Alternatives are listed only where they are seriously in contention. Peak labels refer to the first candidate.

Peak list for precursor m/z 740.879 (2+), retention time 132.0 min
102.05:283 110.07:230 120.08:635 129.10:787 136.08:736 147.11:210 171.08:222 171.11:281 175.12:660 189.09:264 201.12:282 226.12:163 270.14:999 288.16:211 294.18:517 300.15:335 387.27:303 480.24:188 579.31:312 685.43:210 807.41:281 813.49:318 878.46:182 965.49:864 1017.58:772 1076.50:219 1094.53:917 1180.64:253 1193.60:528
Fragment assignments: b3-H2O = 270.14; y10 = 1094.53; y9 = 965.49; y1-H2O = 129.10; imm(F) = 120.08; y11 = 1193.60; y2 = 294.18; internal ALD = 300.15; y5 = 579.31; imm(E) = 102.05; internal VA = 171.11; y7 = 807.41; b2 = 189.09; b2-H2O = 171.08; b3 = 288.16; y1 = 147.11; y4 = 480.24; y8 = 878.46
Ranked matches: {"TSVVESALDVADFK": "99%"}
Calculated mass: 1479.7457 Da; Bond coverage: 10 of 13; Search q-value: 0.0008; Protein match: Actin-depolymerizing factor 1 (PBANKA_1103100, A0A509ALW6); Taxon: Plasmodium berghei; Precursor neutral mass: 1479.743 Da; Specificity: one end was not made by the enzyme

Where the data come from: Enzymatic digestion was performed using trypsin. Measurements were performed with Q Exactive Plus as the instrument.